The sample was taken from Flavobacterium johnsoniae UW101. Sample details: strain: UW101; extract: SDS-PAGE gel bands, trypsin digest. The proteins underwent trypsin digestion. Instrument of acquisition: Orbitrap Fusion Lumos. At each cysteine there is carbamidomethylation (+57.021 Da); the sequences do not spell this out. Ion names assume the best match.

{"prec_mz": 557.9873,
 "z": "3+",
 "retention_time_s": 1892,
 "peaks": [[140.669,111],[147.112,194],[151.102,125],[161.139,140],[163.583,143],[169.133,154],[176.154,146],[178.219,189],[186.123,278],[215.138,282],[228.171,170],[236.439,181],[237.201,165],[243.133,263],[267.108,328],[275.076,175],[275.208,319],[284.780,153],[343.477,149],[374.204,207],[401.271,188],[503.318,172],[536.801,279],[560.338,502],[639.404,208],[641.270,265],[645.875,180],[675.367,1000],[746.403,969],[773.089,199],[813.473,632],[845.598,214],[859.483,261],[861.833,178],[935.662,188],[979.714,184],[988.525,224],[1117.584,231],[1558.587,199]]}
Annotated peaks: 147.112 = y1+ | 275.208 = y2+ | 503.318 = y4+ | 560.338 = y5+ | 675.367 = y6+ | 746.403 = y7+ | 859.483 = y8+ | 988.525 = y9+ | 1117.584 = y10+ | 228.171 = b2+ | 813.473 = b7+ | 215.138 = internal-LT | 243.133 = internal-LE
Candidate sequences:
* VKLTLEEIAN[Deamidated]GVEKK (0.99)
Theoretical neutral mass: 1670.9455 Da
Explained intensity: 51%
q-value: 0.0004
From protein: Chaperone protein DnaJ (dnaJ, A5F9S3)
Residues: 124-138
Precursor neutral mass: 1670.940 Da